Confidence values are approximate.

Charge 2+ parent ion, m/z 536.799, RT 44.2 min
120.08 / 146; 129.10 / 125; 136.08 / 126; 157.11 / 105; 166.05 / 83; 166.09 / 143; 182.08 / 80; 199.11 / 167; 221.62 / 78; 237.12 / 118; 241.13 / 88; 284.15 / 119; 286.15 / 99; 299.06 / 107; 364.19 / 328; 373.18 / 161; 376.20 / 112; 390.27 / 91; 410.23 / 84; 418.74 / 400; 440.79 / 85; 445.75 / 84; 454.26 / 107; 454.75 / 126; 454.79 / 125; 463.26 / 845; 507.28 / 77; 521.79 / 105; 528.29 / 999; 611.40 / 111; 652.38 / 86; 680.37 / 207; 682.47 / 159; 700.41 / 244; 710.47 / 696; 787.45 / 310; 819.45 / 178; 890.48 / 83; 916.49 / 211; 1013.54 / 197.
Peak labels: {"120.08": "immonium F", "166.09": "y_1", "237.12": "y_2", "284.15": "b_5++", "286.15": "b_2", "373.18": "b_3", "376.20": "y_3-NH3", "410.23": "b_7-NH3++", "418.74": "b_7++", "445.75": "b_8-NH3++", "454.26": "b_8++", "528.29": "precursor-NH3++", "652.38": "a_6", "680.37": "b_6", "700.41": "y_6", "787.45": "y_7", "819.45": "b_7-NH3", "890.48": "b_8-NH3", "916.49": "y_8"}
First choice: RESPPIRAF [0.99]
Mods: none
Formula: C48H77N15O13
Monoisotopic mass: 1071.5825 Da
Intensity explained: 50%
Source protein: Nuclear receptor corepressor 1 (NCOR1, O75376)
Position in protein: 1320-1328
Taxon: Homo sapiens
Observed mass: 1071.583 Da
Stretches of unproven order: none

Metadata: Species: Homo sapiens. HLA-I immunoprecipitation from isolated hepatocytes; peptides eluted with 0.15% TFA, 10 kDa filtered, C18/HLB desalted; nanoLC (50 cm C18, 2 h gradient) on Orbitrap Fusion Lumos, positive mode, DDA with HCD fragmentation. The experiment did not involve protease digestion of the sample. Instrument: Orbitrap Fusion Lumos; fragmentation: HCD.